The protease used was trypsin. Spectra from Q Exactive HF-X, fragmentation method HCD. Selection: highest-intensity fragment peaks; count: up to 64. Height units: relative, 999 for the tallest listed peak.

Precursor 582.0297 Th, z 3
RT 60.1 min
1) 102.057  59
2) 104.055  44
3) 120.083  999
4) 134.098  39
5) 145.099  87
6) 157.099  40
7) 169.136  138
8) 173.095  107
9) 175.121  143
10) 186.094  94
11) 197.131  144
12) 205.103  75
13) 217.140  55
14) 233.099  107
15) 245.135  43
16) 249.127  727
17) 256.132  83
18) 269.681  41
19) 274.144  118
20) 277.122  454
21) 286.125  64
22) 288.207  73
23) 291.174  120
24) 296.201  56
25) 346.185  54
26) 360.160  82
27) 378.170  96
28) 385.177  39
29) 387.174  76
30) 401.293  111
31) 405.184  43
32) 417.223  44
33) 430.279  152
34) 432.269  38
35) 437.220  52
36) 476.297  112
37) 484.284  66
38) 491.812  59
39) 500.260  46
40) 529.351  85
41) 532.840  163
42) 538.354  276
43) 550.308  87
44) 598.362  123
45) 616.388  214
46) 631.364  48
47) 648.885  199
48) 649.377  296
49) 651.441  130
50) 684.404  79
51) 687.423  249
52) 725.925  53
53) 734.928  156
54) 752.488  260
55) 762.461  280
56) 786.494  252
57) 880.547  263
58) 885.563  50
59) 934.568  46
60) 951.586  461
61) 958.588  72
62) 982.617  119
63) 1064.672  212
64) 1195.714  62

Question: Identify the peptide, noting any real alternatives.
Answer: EHGIIVIPVVASVALAR, very high

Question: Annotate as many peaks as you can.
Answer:
- 175.121: y1+
- 430.279: y4+
- 529.351: y5+
- 616.388: y6+
- 687.423: y7+
- 786.494: y8+
- 885.563: y9+
- 982.617: y10+
- 491.812: y10++
- 437.220: b4+
- 550.308: b5+
- 649.377: b6+
- 762.461: b7+
- 958.588: b9+
- 631.364: b6-H2O+
- 102.057: a1+
- 296.201: int. PVV

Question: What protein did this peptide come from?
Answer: Probable nitronate monooxygenase (fabK, A0A2R8A060, Carnobacterium divergens), residues 108 to 124.